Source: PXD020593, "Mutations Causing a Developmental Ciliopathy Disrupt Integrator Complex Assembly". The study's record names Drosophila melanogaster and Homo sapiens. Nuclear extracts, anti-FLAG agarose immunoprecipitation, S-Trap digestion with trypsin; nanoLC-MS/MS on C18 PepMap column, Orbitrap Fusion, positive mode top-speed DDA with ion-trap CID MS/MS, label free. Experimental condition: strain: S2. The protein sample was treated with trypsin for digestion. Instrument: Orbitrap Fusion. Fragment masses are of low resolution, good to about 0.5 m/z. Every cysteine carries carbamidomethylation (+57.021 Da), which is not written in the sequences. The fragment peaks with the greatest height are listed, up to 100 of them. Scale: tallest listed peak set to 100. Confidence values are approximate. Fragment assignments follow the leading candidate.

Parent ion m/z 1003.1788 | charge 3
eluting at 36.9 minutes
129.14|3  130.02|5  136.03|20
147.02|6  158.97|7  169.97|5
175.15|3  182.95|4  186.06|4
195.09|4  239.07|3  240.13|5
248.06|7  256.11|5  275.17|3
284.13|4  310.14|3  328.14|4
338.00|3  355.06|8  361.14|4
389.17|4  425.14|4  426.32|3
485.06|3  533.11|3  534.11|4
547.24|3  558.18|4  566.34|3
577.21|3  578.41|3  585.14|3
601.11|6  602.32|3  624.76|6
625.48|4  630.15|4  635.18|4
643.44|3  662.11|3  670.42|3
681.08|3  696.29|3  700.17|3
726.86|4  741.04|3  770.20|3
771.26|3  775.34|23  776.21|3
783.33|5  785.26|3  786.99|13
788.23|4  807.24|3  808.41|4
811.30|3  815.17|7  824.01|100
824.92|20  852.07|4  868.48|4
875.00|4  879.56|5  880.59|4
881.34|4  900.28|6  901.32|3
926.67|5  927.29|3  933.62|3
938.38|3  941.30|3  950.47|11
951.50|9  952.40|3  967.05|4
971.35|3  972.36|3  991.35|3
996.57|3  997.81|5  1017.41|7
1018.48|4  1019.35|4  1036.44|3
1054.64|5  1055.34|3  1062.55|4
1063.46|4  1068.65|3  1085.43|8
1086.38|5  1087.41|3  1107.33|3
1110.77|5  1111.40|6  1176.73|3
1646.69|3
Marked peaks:
ion	m/z
y1-NH3	130.02
Imm-Y	136.03
y1	147.02
y2	248.06
a2	256.11
b2	284.13
b3	355.06
y3	361.14
y5	577.21
y13++	726.86
y14++	775.34
y7	807.24
y15++	824.01
b8	900.28
b8 isotope	901.32
b9	971.35
y9	1017.41
y9 isotope	1018.48
b10	1085.43
b10 isotope	1086.38
y15	1646.69
Proposed sequence: WPAAFDVIANYLPPPSHNPLTETDLTK
Match confidence: 99%
Monoisotopic mass: 3006.5127 Da; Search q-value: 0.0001; Source protein: GST-containing FLYWCH zinc-finger protein (gfzf, Q6NP69); Location: 336-362; Species: Drosophila melanogaster; Precursor neutral mass: 3006.515 Da; Residues whose order the peaks leave open: W1-P2, A4-I8, Y11-L12, P15-N18, P19-L20, T21-E22, T23-D24